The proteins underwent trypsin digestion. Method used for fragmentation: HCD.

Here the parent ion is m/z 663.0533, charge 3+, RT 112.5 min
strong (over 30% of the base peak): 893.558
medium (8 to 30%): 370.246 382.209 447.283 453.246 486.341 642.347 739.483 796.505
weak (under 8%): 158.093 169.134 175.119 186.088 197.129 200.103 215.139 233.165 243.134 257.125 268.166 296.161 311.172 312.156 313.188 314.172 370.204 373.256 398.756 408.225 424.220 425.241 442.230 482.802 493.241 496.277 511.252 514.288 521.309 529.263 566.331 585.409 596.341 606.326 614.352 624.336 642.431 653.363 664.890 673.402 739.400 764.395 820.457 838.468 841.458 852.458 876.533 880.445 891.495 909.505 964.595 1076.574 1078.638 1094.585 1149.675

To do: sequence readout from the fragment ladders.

The precursor m/z of 663.0533 at charge 3+ translates to a neutral mass of 1986.138 Da.

y series, read from the C-terminus, beginning at water plus a proton (19.018):
y1 175.119: +156.101 = R
y3 373.256: +198.137 = maybe V + V
y4 486.341: +113.085 = L/I
y5 585.409: +99.068 = V
y6 642.431: +57.022 = G
y7 739.483: +97.052 = P
y8 796.505: +57.022 = G
y9 893.558: +97.053 = P
y10 964.595: +71.037 = A
y11 1078.638: +114.043 = N
y12 1149.675: +71.037 = A
Last y ion to whole peptide (MH+): 837.47 = a gap (residues unknown)

The b series goes from the N-terminus, and its starting value is a proton (1.007):
b2 243.134: +242.127 = a gap consistent with E + L/I, or K + N
b3 314.172: +71.038 = A
b4 442.230: +128.058 = Q
b5 529.263: +87.033 = S
b6 642.347: +113.084 = L/I
b7 739.400: +97.053 = P
b8 838.468: +99.068 = V
b9 909.505: +71.037 = A
b11 1094.585: +185.080 = a gap consistent with A + N, or G + Q

What the steps support is <242.127>AQSLPVANAPGPGVL<198.137>R; they leave the rest open. Leu and Ile weigh the same, so both are written L.

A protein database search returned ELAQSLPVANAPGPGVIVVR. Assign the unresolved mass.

242.127 = EL (calculated 242.127)
198.137 = VV (calculated 198.137)
Its calculated mass is 1986.126 Da, and the precursor gives 1986.138.

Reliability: 99%
Marked peaks:
y1 +R: 175.12
y3 +VV: 373.26
y4 +I: 486.34
y5 +V: 585.41
y6 +G: 642.43
y7 +P: 739.48
y7^2+: 370.25
y8 +G: 796.51
y8^2+: 398.76
y9 +P: 893.56
y9^2+: 447.28
y10 +A: 964.60
y10^2+: 482.80
y11 +N: 1078.64
y12 +A: 1149.68
y14^2+ +PV: 673.40
b2 +EL: 243.13
b3 +A: 314.17
b4 +Q: 442.23
b5 +S: 529.26
b6 +L: 642.35
b7 +P: 739.40
b8 +V: 838.47
b9 +A: 909.51
b11 +NA: 1094.59
y1-NH3: 158.09
y9-NH3: 876.53
y14-NH3^2+: 664.89
b3-H2O: 296.16
b4-H2O: 424.22
b5-H2O: 511.25
b6-H2O: 624.34
b8-H2O: 820.46
b9-H2O: 891.50
b11-H2O: 1076.57
a2: 215.14
a6: 614.35
int PV-CO: 169.13
int AN: 186.09
int PV: 197.13
int AQ: 200.10
int ANA: 257.13
int PVA: 268.17
int GPGV: 311.17
int LAQ: 313.19
int PVAN: 382.21
int PGPGV: 408.23
int PVANA: 453.25
int PGPGVI: 521.31